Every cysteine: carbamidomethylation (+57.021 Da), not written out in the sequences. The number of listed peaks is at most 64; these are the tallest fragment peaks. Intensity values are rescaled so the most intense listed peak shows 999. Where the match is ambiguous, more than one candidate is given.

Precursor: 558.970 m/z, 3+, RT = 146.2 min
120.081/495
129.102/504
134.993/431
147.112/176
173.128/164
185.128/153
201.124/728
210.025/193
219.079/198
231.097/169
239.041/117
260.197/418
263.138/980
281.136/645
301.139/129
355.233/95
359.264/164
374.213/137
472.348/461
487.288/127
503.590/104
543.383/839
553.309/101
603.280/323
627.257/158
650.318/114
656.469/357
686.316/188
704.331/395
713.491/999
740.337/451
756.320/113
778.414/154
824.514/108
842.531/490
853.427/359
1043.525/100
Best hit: DMKEVTEEGLALVLK
Posterior probability: 0.99
Could also be: none
PTMs: none; Bonds covered: 10 of 14; Source protein: Probable multifunctional protein ADE2 (paic-1, Q10457); Protein positions: 236-250; Measured neutral mass: 1673.888 Da; Order taken from the database: D1-V5
Explained peaks:
120.081/495 = unknown
129.102/504 = y1-H2O
134.993/431 = unknown
147.112/176 = y1
173.128/164 = internal VT-CO
185.128/153 = internal LA
201.124/728 = internal VT
210.025/193 = unknown
219.079/198 = a2
231.097/169 = internal TE
239.041/117 = unknown
260.197/418 = y2
263.138/980 = unknown
281.136/645 = unknown
301.139/129 = unknown
355.233/95 = internal GLAL
359.264/164 = y3
374.213/137 = unknown
472.348/461 = y4
487.288/127 = unknown
503.590/104 = unknown
543.383/839 = y5
553.309/101 = unknown
603.280/323 = b5
627.257/158 = unknown
650.318/114 = unknown
656.469/357 = y6
686.316/188 = b6-H2O
704.331/395 = b6
713.491/999 = y7
740.337/451 = unknown
756.320/113 = unknown
778.414/154 = unknown
824.514/108 = unknown
842.531/490 = y8
853.427/359 = unknown
1043.525/100 = unknown

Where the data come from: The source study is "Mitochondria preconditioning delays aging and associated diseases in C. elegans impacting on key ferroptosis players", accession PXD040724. Sample species: Caenorhabditis elegans. Recorded for this sample: material: whole worms; extract: tryptic digest of worm lysate. The sample was digested using trypsin. Which instrument? Q Exactive.